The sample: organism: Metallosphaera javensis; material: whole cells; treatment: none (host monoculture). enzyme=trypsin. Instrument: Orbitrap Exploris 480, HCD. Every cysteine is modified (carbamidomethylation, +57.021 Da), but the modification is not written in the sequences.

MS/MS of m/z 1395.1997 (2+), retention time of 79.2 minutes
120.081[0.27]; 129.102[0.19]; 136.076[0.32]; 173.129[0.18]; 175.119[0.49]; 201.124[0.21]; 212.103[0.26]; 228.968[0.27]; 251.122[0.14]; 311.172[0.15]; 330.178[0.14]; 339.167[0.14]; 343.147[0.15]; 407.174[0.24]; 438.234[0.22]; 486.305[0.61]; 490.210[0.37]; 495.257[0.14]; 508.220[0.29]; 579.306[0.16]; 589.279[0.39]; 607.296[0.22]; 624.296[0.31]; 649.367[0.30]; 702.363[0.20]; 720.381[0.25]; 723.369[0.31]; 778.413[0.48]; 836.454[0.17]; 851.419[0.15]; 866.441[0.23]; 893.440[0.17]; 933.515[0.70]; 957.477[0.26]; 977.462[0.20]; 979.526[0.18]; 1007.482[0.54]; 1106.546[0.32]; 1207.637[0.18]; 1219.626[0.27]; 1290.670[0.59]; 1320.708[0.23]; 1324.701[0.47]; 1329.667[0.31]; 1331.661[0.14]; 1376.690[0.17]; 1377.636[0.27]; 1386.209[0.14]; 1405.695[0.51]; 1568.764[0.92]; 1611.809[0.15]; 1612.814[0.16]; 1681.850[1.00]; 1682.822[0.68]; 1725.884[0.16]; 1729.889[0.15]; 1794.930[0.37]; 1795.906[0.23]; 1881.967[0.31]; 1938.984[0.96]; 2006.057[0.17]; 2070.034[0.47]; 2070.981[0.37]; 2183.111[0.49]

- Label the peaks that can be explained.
  y14 1681.850
y17 1938.984
y13 1568.764
y4 486.305
y11 1290.670
y8 1007.482
y12 1405.695
y1 175.119
y19 2183.111
y6 778.413
y18 2070.034
b5-H2O 589.279
y15 1794.930
b4-H2O 490.210
y9 1106.546
immonium Y 136.076
y16 1881.967
y5 649.367
b4 508.220
y10 1219.626
immonium F 120.081
b6 720.381
b3 407.174
b5 607.296
internal-TV 201.124
b9-H2O 977.462
b6-H2O 702.363
internal-TV-CO 173.129
y7 893.440
b7 851.419
a2 251.122
p-H2O 2+ 1386.209

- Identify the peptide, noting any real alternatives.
  FMQTVLMGSIIYDALVNDEYPTIR
Certainty: 0.99
Could also be: nothing close